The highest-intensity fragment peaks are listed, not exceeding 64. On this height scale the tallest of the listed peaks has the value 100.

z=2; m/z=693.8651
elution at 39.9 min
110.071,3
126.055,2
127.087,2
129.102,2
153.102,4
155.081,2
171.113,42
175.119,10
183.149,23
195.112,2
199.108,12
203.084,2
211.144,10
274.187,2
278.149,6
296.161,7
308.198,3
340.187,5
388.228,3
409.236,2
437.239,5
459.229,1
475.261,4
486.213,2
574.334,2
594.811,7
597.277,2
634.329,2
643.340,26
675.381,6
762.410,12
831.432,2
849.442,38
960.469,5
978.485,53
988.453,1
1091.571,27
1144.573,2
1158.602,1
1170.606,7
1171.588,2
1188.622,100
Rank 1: TPPIESSTVSNVR - 99%
PTMs: none; Calculated monoisotopic mass: 1385.7151 Da; Mass error: +0.4 ppm; Organism: Haloferax volcanii; Order taken from the database: none
Peaks accounted for: 171.113 a2 | 175.119 y1 | 183.149 internal PI-CO | 195.112 internal PP | 199.108 b2 | 211.144 internal PI | 274.187 y2 | 278.149 b3-H2O | 296.161 b3 | 308.198 internal PPI | 340.187 internal PIE | 388.228 y3 | 437.239 internal PPIE | 475.261 y4 | 574.334 y5 | 594.811 y11++ | 643.340 y12++ | 675.381 y6 | 762.410 y7 | 831.432 y8-H2O | 849.442 y8 | 960.469 y9-H2O | 978.485 y9 | 1091.571 y10 | 1170.606 y11-H2O | 1171.588 y11-NH3 | 1188.622 y11

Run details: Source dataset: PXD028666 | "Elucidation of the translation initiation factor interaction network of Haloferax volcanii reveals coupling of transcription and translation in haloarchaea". Sample source (organism): Haloferax volcanii. Digestion of the proteins employed trypsin. Spectra were recorded on LTQ Orbitrap Velos using HCD fragmentation.